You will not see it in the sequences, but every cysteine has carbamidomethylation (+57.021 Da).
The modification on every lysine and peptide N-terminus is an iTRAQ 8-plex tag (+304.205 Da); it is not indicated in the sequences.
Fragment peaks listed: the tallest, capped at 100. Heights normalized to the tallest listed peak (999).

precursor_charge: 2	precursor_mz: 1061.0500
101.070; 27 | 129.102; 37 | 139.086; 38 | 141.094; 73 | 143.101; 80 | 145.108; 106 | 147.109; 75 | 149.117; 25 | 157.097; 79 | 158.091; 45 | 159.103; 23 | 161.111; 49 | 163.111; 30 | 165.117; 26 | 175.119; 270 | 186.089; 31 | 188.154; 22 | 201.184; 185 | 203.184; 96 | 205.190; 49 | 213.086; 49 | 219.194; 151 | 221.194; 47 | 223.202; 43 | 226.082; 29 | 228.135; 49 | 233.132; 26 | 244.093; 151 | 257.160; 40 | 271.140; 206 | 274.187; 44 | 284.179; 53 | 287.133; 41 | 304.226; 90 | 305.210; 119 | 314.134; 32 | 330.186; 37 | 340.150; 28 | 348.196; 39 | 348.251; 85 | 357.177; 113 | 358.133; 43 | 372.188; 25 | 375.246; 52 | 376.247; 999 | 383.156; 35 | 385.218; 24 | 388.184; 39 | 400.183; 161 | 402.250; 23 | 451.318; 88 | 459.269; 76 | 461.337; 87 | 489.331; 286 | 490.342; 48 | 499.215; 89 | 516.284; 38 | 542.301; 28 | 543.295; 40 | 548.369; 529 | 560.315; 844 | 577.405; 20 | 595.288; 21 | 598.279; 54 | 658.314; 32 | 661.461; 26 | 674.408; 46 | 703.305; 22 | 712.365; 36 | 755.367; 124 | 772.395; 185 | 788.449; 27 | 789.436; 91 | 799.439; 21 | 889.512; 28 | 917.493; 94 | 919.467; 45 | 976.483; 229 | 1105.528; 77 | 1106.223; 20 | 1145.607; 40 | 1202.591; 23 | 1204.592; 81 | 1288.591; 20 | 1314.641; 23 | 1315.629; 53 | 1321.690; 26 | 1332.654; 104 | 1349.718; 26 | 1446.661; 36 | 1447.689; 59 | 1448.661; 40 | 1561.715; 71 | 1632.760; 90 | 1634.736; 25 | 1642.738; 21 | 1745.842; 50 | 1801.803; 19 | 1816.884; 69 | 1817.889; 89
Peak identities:
  175.119 y1+ +R
  274.187 y2+ +V
  402.250 y3+ +Q
  459.269 y4+ +G
  560.315 y5+ +T
  772.395 y7+ +PD
  919.467 y8+ +F
  976.483 y9+ +G
  1105.528 y10+ +E
  1204.592 y11+ +V
  1332.654 y12+ +Q
  1447.689 y13+ +N[+0.9840]
  1561.715 y14+ +N
  1632.760 y15+ +A
  1745.842 y16+ +I
  376.247 b1+ +A
  489.331 b2+ +I
  674.408 b4+ +AN
  789.436 b5+ +N[+0.9840]
  917.493 b6+ +Q
  1145.607 b8+ +VE
  1349.718 b10+ +GF
  158.091 y1-NH3+
  257.160 y2-NH3+
  385.218 y3-NH3+
  542.301 y5-H2O+
  543.295 y5-NH3+
  658.314 y6-NH3+
  755.367 y7-NH3+
  1314.641 y12-H2O+
  1315.629 y12-NH3+
  348.251 a1+
  461.337 a2+
  186.089 internal AN
  213.086 internal PD
  228.135 internal QV
  244.093 internal N[+0.9840]Q
  287.133 internal TGQ
  314.134 internal PDT
  357.177 internal QVE
  358.133 internal NN[+0.9840]Q
  499.215 internal PDTGQ
  598.279 internal PDTGQV
  101.070 imm(Q)
  305.210 cleaved tag
Best candidate: AIANN[+0.9840]QVEGFPDTGQVR [almost certain]
Modifications: deamidation on N5 | Molecular formula: C84[13C]7H145N26[15N]O31 | Mass error: +2.3 ppm | Intensity explained: 61% | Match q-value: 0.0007 | Measured neutral mass: 2120.085 Da | Residues whose order the peaks leave open: P11-D12

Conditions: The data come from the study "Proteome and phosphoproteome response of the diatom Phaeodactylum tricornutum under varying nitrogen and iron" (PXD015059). Origin (species): Phaeodactylum tricornutum. The digesting enzyme was trypsin. Data were collected on LTQ Orbitrap Velos.